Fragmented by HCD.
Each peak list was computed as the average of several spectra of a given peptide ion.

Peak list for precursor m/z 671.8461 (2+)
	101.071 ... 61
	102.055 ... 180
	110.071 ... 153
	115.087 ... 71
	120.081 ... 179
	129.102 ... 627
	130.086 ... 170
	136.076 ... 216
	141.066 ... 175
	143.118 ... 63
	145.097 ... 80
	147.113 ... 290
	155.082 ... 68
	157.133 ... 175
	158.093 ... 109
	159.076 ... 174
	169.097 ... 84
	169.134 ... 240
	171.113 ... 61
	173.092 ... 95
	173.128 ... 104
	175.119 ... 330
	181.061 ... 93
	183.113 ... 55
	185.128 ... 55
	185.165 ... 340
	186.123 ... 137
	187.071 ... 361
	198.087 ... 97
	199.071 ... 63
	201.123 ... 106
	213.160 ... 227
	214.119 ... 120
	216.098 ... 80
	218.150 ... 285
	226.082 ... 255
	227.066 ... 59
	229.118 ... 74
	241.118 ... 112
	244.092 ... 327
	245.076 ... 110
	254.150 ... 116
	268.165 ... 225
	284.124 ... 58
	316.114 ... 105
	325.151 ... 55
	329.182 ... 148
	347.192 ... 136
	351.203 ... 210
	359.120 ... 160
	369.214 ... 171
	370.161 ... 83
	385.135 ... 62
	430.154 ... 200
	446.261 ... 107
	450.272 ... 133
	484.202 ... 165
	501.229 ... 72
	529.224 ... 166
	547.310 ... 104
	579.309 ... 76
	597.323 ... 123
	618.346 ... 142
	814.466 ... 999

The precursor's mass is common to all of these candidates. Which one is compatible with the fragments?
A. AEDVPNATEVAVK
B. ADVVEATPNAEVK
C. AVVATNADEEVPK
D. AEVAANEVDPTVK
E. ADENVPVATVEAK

Option E.

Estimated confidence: near certain, 99%
Assigned peaks: 814.466 y8 | 129.102 y1-H2O | 187.071 b2 | 147.113 y1 | 218.150 y2 | 268.165 int. PVA | 430.154 b4 | 102.055 imm E | 159.076 a2 | 369.214 int. PVAT | 130.086 y1-NH3 | 529.224 b5 | 359.120 int. DEN | 329.182 y3-H2O | 618.346 y6 | 347.192 y3 | 597.323 int. PVATVE | 446.261 y4 | 201.123 y2-NH3 | 316.114 b3 | 547.310 y5 | 501.229 a5